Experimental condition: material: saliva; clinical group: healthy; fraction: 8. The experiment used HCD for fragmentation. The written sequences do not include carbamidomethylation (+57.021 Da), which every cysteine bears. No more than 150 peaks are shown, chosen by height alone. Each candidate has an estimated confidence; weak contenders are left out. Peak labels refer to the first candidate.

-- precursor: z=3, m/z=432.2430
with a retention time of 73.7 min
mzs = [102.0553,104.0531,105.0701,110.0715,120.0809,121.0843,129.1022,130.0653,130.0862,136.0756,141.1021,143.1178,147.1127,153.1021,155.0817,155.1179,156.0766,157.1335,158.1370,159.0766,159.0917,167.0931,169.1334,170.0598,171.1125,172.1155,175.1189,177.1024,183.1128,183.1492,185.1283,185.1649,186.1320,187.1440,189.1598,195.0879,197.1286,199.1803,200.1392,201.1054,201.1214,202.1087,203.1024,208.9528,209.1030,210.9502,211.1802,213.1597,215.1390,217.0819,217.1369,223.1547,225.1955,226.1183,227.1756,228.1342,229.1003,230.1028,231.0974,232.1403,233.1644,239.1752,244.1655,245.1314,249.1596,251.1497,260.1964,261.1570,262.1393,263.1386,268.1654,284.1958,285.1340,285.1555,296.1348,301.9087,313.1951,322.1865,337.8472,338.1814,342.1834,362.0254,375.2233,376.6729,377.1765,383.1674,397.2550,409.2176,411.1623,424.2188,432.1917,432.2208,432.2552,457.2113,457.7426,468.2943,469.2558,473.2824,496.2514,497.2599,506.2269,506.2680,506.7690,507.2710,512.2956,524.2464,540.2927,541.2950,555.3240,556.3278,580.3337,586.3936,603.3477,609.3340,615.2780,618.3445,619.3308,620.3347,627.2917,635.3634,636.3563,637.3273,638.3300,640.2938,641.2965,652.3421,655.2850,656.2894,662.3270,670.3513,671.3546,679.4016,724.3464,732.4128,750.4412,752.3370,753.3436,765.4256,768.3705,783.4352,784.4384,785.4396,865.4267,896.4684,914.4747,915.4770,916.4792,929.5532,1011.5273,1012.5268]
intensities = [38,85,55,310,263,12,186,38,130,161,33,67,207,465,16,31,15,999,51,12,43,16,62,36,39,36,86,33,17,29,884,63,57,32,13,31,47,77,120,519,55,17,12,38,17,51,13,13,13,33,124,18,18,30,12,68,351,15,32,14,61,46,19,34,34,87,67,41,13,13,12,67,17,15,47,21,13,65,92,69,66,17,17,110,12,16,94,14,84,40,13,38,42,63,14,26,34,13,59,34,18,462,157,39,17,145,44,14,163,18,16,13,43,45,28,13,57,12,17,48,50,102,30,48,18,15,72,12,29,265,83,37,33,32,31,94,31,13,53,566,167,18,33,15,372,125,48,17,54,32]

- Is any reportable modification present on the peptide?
  Negative.

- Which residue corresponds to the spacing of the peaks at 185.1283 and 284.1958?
  The residue mass of valine (V) is 99.0684, which matches the gap of 99.0675.

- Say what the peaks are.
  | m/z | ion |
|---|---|
| 104.05 | imm(M) |
| 110.07 | imm(H) |
| 129.10 | y1-18 |
| 130.09 | y1-17 |
| 147.11 | y1 |
| 157.13 | a2 |
| 158.14 | a2 isotope |
| 159.08 | int. SA |
| 169.13 | int. VP-28 |
| 185.13 | b2 |
| 185.16 | int. LV-28 |
| 186.13 | b2 isotope |
| 197.13 | int. VP |
| 201.11 | int. PM-28 |
| 202.11 | int. PM-28 isotope |
| 209.10 | int. AH |
| 213.16 | int. LV |
| 217.14 | int. ML-28 |
| 223.15 | int. HI-28 |
| 229.10 | int. PM |
| 230.10 | int. PM isotope |
| 245.13 | int. ML |
| 251.15 | int. HI |
| 260.20 | y2 |
| 284.20 | b3 |
| 296.13 | int. SAH |
| 322.19 | int. AHI |
| 337.85 | y9^3 |
| 338.18 | y9^3 isotope |
| 342.18 | int. PML |
| 397.26 | y3 |
| 409.22 | int. SAHI |
| 411.16 | int. DSAH |
| 457.21 | int. PMLD |
| 457.74 | y8^2 |
| 468.29 | y4 |
| 506.27 | y9^2 |
| 506.77 | y9^2 isotope |
| 507.27 | y9^2 2nd isotope |
| 555.32 | y5 |
| 556.33 | y5 isotope |
| 615.28 | int. PMLDSA |
| 652.34 | y6-18 |
| 670.35 | y6 |
| 671.35 | y6 isotope |
| 765.43 | y7-18 |
| 783.44 | y7 |
| 784.44 | y7 isotope |
| 785.44 | y7 2nd isotope |
| 896.47 | y8-18 |
| 914.47 | y8 |
| 915.48 | y8 isotope |
| 916.48 | y8 2nd isotope |
| 1011.53 | y9 |
| 1012.53 | y9 isotope |

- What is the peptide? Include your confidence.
  ALVPMLDSAHIK (prob. 99%)